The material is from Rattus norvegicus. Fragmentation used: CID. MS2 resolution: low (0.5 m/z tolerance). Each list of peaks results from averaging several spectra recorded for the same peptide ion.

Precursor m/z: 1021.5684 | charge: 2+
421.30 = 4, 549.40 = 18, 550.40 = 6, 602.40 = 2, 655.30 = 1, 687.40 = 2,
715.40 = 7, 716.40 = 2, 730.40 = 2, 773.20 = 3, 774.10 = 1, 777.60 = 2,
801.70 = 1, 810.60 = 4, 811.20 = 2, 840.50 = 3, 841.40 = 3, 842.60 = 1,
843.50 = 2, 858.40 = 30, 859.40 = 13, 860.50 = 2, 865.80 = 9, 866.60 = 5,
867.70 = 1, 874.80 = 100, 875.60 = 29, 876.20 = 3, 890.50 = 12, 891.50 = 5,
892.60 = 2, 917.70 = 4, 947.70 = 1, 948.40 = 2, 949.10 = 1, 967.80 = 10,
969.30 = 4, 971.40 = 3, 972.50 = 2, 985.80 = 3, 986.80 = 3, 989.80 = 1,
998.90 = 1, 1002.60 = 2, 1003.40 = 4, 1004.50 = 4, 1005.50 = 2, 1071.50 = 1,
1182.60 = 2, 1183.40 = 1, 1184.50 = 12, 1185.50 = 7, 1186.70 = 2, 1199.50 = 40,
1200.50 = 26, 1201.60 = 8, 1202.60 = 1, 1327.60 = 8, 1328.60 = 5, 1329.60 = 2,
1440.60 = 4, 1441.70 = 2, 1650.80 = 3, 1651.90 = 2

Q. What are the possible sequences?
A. FFPPILKPMLPPNAFQGK
Conf.: very strong

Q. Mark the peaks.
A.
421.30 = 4 unknown, 549.40 = 18 unknown, 550.40 = 6 unknown, 602.40 = 2 unknown, 655.30 = 1 unknown, 687.40 = 2 unknown,
715.40 = 7 b6, 716.40 = 2 b6 isotope, 730.40 = 2 unknown, 773.20 = 3 unknown, 774.10 = 1 unknown, 777.60 = 2 unknown,
801.70 = 1 unknown, 810.60 = 4 unknown, 811.20 = 2 unknown, 840.50 = 3 y8-H2O, 841.40 = 3 unknown, 842.60 = 1 unknown,
843.50 = 2 unknown, 858.40 = 30 y8, 859.40 = 13 y8 isotope, 860.50 = 2 unknown, 865.80 = 9 unknown, 866.60 = 5 unknown,
867.70 = 1 unknown, 874.80 = 100 y16 2+, 875.60 = 29 unknown, 876.20 = 3 unknown, 890.50 = 12 unknown, 891.50 = 5 unknown,
892.60 = 2 unknown, 917.70 = 4 unknown, 947.70 = 1 unknown, 948.40 = 2 unknown, 949.10 = 1 unknown, 967.80 = 10 unknown,
969.30 = 4 unknown, 971.40 = 3 y9, 972.50 = 2 y9 isotope, 985.80 = 3 unknown, 986.80 = 3 unknown, 989.80 = 1 unknown,
998.90 = 1 unknown, 1002.60 = 2 unknown, 1003.40 = 4 unknown, 1004.50 = 4 unknown, 1005.50 = 2 unknown, 1071.50 = 1 b9,
1182.60 = 2 unknown, 1183.40 = 1 unknown, 1184.50 = 12 b10, 1185.50 = 7 b10 isotope, 1186.70 = 2 unknown, 1199.50 = 40 y11,
1200.50 = 26 y11 isotope, 1201.60 = 8 unknown, 1202.60 = 1 unknown, 1327.60 = 8 y12, 1328.60 = 5 y12 isotope, 1329.60 = 2 unknown,
1440.60 = 4 y13, 1441.70 = 2 y13 isotope, 1650.80 = 3 y15, 1651.90 = 2 y15 isotope

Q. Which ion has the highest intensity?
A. The peak at m/z 874.80 is y16 2+: the last 16 residues (PPILKPMLPPNAFQGK), charge 2+.

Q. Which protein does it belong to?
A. 2,4-dienoyl-CoA reductase [(3E)-enoyl-CoA-producing], mitochondrial (Decr1, Q64591), residues 43 to 60.

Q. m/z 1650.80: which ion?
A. You are looking at y15 at m/z 1650.80, which corresponds to the last 15 residues (PILKPMLPPNAFQGK), charge 1+.

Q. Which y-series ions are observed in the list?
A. y8, y9, y11, y12, y13, y15 and y16.